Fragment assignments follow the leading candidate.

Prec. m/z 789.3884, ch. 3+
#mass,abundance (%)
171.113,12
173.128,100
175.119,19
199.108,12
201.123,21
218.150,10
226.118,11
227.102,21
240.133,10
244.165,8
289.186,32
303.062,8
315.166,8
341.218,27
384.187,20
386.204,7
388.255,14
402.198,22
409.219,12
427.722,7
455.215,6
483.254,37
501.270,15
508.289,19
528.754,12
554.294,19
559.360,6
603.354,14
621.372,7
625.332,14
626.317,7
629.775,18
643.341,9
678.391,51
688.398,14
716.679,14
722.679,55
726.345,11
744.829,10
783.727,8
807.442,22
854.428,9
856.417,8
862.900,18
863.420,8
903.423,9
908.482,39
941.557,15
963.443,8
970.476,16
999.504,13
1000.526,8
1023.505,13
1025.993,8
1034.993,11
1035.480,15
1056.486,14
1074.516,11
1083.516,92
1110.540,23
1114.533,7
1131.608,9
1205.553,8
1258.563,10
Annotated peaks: y1 (175.119), y3 (409.219), y4 (508.289), y5 (621.372), y6 (678.391), y7 (807.442), y8 (908.482), y9 (1023.505), y10 (1110.540), y15(2+) (856.417), y17(2+) (970.476), y18(2+) (1034.993), y19(2+) (1083.516), y19(3+) (722.679), b2 (201.123), y5-H2O (603.354), y18-H2O(2+) (1025.993), y19-H2O(2+) (1074.516), b8-NH3(2+) (455.215), a2 (173.128), int GL (171.113), int PE-CO (199.108), int PE (227.102), int PELDRD (726.345)
Possible identities: {"SLPELDRDKSDSDTEGLVFSR": "99%"}
Molecular formula: C99H160N28O39; Theoretical neutral mass: 2365.1397 Da; Precursor error: +1.5 ppm; Explained intensity: 54%; Bonds covered: 13 of 20; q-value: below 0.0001; Neutral mass: 2365.143 Da; Residues whose order the peaks leave open: S1-L2, L5-D6, R7-D11, F19-S20

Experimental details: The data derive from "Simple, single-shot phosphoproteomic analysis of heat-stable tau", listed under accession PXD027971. The study's record names Macaca mulatta and Rattus norvegicus. Sample details: material: dorsolateral prefrontal cortex; time: 28.6 years of age; age group: aged; extract: heat-stable fraction, total lysate (unenriched). enzyme=trypsin. The instrument was Q Exactive.